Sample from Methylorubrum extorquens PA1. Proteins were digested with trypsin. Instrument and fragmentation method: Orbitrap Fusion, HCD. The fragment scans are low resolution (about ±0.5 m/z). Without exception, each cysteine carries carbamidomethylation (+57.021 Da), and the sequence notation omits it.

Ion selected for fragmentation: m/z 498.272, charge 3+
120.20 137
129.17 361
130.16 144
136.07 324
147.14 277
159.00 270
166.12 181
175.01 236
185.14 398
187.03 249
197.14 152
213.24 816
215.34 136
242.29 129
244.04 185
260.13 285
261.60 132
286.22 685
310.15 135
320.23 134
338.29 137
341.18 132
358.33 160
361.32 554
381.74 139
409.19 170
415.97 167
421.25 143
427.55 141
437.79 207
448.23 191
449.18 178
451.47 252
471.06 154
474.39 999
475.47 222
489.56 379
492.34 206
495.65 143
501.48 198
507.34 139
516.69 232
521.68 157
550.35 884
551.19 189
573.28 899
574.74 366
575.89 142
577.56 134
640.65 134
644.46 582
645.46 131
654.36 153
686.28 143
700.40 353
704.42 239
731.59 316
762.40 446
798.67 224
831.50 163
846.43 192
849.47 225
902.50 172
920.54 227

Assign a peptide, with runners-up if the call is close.
YRETPDSAVITLK
Estimated probability: 0.99
Could also be: -

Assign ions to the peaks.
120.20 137 none
129.17 361 y1-H2O
130.16 144 none
136.07 324 imm. Y
147.14 277 y1
159.00 270 none
166.12 181 none
175.01 236 none
185.14 398 none
187.03 249 none
197.14 152 none
213.24 816 none
215.34 136 none
242.29 129 y2-H2O
244.04 185 none
260.13 285 y2
261.60 132 none
286.22 685 none
310.15 135 none
320.23 134 b2
338.29 137 none
341.18 132 none
358.33 160 none
361.32 554 y3
381.74 139 b6²⁺
409.19 170 none
415.97 167 none
421.25 143 a3
427.55 141 none
437.79 207 none
448.23 191 none
449.18 178 none
451.47 252 none
471.06 154 none
474.39 999 y4
475.47 222 y4 M+1
489.56 379 none
492.34 206 precursor-H2O³⁺
495.65 143 none
501.48 198 b9-H2O²⁺
507.34 139 none
516.69 232 none
521.68 157 none
550.35 884 b4
551.19 189 b4 M+1
573.28 899 y5
574.74 366 none
575.89 142 none
577.56 134 none
640.65 134 none
644.46 582 y6
645.46 131 y6 M+1
654.36 153 none
686.28 143 none
700.40 353 none
704.42 239 none
731.59 316 y7
762.40 446 b6
798.67 224 none
831.50 163 none
846.43 192 none
849.47 225 b7
902.50 172 b8-H2O
920.54 227 b8